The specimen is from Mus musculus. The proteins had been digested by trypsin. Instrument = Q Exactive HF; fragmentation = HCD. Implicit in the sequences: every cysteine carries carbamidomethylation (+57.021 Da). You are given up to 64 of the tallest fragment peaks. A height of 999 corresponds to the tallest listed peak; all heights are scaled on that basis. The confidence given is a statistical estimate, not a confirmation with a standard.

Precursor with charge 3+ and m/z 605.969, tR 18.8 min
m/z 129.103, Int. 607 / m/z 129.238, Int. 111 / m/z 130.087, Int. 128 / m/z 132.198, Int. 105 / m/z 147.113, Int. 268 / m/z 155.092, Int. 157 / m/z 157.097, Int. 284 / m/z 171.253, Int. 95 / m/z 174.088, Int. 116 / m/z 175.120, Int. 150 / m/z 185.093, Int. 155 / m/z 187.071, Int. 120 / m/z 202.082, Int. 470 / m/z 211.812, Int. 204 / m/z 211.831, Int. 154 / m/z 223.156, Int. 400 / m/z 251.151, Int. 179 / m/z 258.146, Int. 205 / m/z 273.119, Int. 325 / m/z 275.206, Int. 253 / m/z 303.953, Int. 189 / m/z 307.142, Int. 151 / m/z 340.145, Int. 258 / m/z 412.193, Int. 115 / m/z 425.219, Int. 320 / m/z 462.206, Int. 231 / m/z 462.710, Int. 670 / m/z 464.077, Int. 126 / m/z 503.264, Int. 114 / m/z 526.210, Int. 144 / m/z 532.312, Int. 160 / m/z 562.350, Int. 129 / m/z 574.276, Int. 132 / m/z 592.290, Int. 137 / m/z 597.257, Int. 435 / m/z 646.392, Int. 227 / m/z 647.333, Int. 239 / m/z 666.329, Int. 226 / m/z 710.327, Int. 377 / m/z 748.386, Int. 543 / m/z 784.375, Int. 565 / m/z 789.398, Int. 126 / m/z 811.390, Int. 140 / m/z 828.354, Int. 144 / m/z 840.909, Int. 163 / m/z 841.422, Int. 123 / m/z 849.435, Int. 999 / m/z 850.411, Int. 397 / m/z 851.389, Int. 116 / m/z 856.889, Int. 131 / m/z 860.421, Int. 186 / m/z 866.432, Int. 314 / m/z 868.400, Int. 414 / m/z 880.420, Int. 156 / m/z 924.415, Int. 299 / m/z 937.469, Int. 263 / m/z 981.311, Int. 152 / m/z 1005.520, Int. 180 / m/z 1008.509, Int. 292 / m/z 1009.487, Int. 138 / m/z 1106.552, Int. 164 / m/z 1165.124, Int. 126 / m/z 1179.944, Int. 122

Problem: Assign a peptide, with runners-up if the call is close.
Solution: MAHEGALTGVTTDQKEK
Assignment confidence: 99%

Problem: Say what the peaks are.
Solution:
849.435 y7
129.103 y1-H2O
748.386 y6
597.257 b6
868.400 b9
710.327 b7
425.219 y7++
147.113 y1
340.145 b3
647.333 y5
258.146 y2-H2O
1005.520 y9
1106.552 y10
532.312 y4
526.210 b5
811.390 b8
130.087 y1-NH3
503.264 y9++

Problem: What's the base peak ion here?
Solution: mz=849.435; ion=y7; description=the last 7 residues (TTDQKEK), charge 1+

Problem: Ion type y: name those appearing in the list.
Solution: y1, y4, y5, y6, y7, y9 and y10.